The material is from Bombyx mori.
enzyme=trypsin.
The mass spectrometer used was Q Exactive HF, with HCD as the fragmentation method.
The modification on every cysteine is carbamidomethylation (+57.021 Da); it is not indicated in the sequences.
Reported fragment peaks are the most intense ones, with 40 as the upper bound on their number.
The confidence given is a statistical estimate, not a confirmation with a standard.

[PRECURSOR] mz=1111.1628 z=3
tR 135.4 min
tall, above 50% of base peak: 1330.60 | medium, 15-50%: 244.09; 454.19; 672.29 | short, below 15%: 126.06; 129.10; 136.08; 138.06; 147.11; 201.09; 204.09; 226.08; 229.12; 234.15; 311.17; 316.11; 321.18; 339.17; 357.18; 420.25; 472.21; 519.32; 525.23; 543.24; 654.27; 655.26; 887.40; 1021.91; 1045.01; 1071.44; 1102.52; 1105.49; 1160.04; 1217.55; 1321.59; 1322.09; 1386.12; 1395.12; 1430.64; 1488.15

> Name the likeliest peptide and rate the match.
ENLDAEPEDDDQNEENRLEEAEEVVVSSK, 0.99

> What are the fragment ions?
129.10,y1-H2O
147.11,y1
201.09,int(AE)
226.08,b2-H2O
229.12,int(LD)
234.15,y2
244.09,b2
316.11,int(DAE)
321.18,y3
339.17,b3-H2O
357.18,b3
420.25,y4
454.19,b4-H2O
472.21,b4
519.32,y5
525.23,b5-H2O
543.24,b5
654.27,b6-H2O
655.26,b6-NH3
672.29,b6
1045.01,y18^2+
1102.52,y19^2+
1105.49,precursor-NH3^3+
1160.04,y20^2+
1217.55,y21^2+
1321.59,y23-H2O^2+
1322.09,y23-NH3^2+
1330.60,y23^2+
1386.12,y24-H2O^2+
1395.12,y24^2+
1430.64,y25^2+
1488.15,y26^2+